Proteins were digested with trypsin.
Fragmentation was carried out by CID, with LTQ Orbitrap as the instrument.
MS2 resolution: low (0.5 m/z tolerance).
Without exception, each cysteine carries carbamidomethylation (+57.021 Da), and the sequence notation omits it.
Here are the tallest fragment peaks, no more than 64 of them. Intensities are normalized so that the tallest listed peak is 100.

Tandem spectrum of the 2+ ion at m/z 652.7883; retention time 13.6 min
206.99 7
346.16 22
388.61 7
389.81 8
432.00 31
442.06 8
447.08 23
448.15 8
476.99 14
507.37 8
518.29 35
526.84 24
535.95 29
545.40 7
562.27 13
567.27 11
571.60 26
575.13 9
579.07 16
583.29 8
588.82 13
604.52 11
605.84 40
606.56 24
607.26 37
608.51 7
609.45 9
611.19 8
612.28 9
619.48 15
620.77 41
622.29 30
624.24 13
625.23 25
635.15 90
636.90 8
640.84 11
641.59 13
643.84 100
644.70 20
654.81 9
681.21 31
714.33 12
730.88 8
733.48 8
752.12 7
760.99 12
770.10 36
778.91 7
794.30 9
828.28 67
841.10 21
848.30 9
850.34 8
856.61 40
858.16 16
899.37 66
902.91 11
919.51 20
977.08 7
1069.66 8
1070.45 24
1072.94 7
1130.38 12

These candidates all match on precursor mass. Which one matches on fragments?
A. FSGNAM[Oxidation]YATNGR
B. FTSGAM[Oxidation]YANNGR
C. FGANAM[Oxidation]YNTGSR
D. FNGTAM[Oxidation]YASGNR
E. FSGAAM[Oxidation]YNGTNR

A fits best. Matches (b and y ions) = 15 for A, 6 for B, 4 for C, 3 for D and 8 for E.

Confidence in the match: firm
Assignments:
346.16,y3
447.08,y4
518.29,y5
681.21,y6
828.28,y7
899.37,y8
507.37,y9^2+
1070.45,y10
535.95,y10^2+
476.99,b5
624.24,b6
858.16,b8
1130.38,b11
206.99,a2
643.84,parent-H2O^2+
448.15,y4 M+1